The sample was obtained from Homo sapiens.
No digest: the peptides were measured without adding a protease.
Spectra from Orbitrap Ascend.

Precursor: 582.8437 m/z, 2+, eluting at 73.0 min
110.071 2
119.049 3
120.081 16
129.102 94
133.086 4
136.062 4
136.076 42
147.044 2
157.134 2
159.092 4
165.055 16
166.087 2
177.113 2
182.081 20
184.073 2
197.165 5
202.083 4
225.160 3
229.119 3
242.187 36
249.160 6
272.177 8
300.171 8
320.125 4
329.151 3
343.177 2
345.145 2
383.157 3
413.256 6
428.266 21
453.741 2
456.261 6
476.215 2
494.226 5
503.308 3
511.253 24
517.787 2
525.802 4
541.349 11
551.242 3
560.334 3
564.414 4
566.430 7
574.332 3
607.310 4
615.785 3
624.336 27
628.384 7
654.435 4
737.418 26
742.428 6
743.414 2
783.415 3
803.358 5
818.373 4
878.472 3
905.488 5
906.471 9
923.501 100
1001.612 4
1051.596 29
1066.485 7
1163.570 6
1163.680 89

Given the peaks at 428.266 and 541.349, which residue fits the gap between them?
Observed difference: 113.083. Matching residue: leucine or isoleucine (L/I). Residue mass: 113.084.

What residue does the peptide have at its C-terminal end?
That is tyrosine (Y).

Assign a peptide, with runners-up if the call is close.
LKWIIKSNY
Probability: 99%

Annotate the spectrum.
Imm-Y = 136.08; Imm-W = 159.09; y1 = 182.08; internal SN-H2O = 184.07; internal SN = 202.08; b2-NH3 = 225.16; b2 = 242.19; internal WI-CO = 272.18; internal WI = 300.17; y3 = 383.16; internal WII = 413.26; b3 = 428.27; y7-NH3^2 = 453.74; y4-NH3 = 494.23; y4 = 511.25; y8-NH3^2 = 517.79; b4 = 541.35; parent-NH3^2 = 574.33; y5-NH3 = 607.31; y5 = 624.34; b5 = 654.44; y6 = 737.42; y7-H2O = 905.49; y7-NH3 = 906.47; y7 = 923.50; y8 = 1051.60

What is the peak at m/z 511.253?
Ion: y4. m/z: 511.253. Corresponds to the last 4 residues (KSNY), charge 1+.